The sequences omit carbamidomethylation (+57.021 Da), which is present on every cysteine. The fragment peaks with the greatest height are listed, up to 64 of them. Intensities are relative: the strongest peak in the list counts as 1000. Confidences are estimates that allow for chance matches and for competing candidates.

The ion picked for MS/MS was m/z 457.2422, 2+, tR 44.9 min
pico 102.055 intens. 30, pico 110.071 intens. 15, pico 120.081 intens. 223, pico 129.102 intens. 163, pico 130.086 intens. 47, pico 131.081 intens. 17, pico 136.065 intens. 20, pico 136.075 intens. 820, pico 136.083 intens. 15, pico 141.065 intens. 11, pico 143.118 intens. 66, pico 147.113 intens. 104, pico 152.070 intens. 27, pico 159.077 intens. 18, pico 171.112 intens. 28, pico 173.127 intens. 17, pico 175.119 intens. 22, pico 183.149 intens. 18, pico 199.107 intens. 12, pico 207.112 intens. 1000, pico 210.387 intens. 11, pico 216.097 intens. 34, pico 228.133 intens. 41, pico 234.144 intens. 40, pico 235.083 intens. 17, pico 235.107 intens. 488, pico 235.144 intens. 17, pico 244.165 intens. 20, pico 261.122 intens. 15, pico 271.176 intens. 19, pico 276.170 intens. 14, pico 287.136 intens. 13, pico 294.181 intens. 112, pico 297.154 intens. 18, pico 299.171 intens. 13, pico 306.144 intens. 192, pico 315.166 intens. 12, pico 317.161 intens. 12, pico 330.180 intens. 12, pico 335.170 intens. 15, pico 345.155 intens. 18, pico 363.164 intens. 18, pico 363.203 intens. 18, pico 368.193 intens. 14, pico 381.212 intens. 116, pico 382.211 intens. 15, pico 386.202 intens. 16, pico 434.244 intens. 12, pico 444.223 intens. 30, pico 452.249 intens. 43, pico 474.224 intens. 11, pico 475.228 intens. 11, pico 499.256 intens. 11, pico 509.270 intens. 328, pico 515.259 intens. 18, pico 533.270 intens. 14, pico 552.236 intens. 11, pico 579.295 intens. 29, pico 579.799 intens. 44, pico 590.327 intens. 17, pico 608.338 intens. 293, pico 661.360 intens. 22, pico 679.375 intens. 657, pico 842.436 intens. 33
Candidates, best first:
- AYAVGASFK, 99%
Calculated mass: 912.4705 Da
Mass error: -0.7 ppm
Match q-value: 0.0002
Residues the ladder does not order: none
Matched peaks:
207.112	a2
136.075	imm Y
679.375	y7
235.107	b2
509.270	y5
608.338	y6
120.081	imm F
306.144	b3
129.102	y1-H2O
381.212	y3
294.181	y2
147.113	y1
143.118	internal AV-CO
130.086	y1-NH3
452.249	y4
228.133	internal AVG
216.097	internal GAS
842.436	y8
444.223	b5-H2O
171.112	internal AV
661.360	y7-H2O
363.203	y3-H2O
363.164	internal GASF
159.077	internal AS
515.259	b6-H2O
131.081	internal AS-CO
590.327	y6-H2O
533.270	b6
276.170	y2-H2O
299.171	internal AVGA
315.166	internal VGAS
141.065	internal AS-H2O

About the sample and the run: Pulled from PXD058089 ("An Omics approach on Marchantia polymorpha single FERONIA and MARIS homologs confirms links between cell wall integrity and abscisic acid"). The origin of the sample is Marchantia polymorpha. Recorded for this sample: run type: fraction series; material: thallus with rhizoids; pooled conditions: Tak-1, Tak-2, Mpfer-1, Mpmri-1; extract: strong cation exchange fractionation; fraction: SCX fraction 8. The protein sample was treated with trypsin for digestion. Fragmentation: HCD; instrument: Q Exactive Plus.